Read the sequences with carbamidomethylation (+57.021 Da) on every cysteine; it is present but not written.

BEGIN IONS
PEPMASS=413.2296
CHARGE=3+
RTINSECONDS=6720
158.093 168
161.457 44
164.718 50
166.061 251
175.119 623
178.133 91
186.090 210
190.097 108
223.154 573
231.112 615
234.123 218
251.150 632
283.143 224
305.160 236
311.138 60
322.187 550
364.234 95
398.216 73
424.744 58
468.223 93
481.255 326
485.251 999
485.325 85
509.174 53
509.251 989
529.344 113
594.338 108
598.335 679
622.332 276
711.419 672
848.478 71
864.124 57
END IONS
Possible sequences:
#1 EFIHILYFR	0.99
Intensity explained: 75%
Backbone bonds with an ion: 6 of 8
Protein's organism: Homo sapiens
Measured neutral mass: 1236.667 Da
Interpreted peaks: y1 (175.119); y2 (322.187); y3 (485.251); y4 (598.335); y5 (711.419); y6 (848.478); y6 2+ (424.744); y1-NH3 (158.093); y2-NH3 (305.160); y3-NH3 (468.223); b4-H2O (509.251); b5-H2O (622.332); internal IH-CO (223.154); internal IH (251.150); internal YF-CO (283.143); internal YF (311.138); internal IHI (364.234); internal FIH (398.216)

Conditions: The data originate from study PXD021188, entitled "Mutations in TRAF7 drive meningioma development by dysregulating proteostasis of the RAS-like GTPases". Origin (species): Homo sapiens. Sample details: material: primary meningeal cells; extract: tryptic digest, total proteome. Protease for the digest: trypsin. The instrument in this experiment was Q Exactive HF.